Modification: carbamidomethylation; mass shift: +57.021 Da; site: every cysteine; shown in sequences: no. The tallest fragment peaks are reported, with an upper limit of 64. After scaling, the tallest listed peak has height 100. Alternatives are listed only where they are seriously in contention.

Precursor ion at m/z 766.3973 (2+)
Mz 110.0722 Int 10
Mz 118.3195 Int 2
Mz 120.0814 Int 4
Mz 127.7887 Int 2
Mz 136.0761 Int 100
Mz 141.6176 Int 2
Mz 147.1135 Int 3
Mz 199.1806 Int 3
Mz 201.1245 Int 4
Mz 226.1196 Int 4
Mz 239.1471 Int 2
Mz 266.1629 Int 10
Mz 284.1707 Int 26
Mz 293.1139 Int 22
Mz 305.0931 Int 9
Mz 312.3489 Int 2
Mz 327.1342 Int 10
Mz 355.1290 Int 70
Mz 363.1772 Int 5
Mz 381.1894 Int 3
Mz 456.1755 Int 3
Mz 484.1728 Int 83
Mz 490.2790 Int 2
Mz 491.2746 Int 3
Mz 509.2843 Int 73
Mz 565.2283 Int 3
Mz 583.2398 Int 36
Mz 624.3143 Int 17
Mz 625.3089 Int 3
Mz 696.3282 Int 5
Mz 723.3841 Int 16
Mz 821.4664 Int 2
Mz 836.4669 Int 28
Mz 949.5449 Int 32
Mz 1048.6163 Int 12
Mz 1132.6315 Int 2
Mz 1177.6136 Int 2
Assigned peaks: 147.1135 [y1] | 284.1707 [y2] | 509.2843 [y4] | 624.3143 [y5] | 723.3841 [y6] | 836.4669 [y7] | 949.5449 [y8] | 1048.6163 [y9] | 355.1290 [b2] | 484.1728 [b3] | 583.2398 [b4] | 696.3282 [b5] | 266.1629 [y2-18] | 491.2746 [y4-18] | 565.2283 [b4-18] | 327.1342 [a2] | 456.1755 [a3] | 226.1196 [int PQ] | 293.1139 [int YE] | 363.1772 [int PQH] | 110.0722 [Imm-H] | 136.0761 [Imm-Y]
Likeliest peptide: (fo)-YYEVILVDPQHK (90%)
Formula: C72H106N16O21
Protein: Ribosomal protein L15 (SMACR_02458, A0A8S8ZS62)
Position in protein: 129-140
Precursor neutral mass: 1530.780 Da
Order taken from the database: Y1-Y2, P9-Q10

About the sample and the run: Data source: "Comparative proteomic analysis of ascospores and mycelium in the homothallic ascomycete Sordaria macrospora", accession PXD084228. Sample source (organism): Sordaria macrospora. Recorded for this sample: genotype: wild type; medium: SWG medium. Peptides were generated by digestion with trypsin. The instrument in this experiment was Q Exactive HF; ions were fragmented by HCD.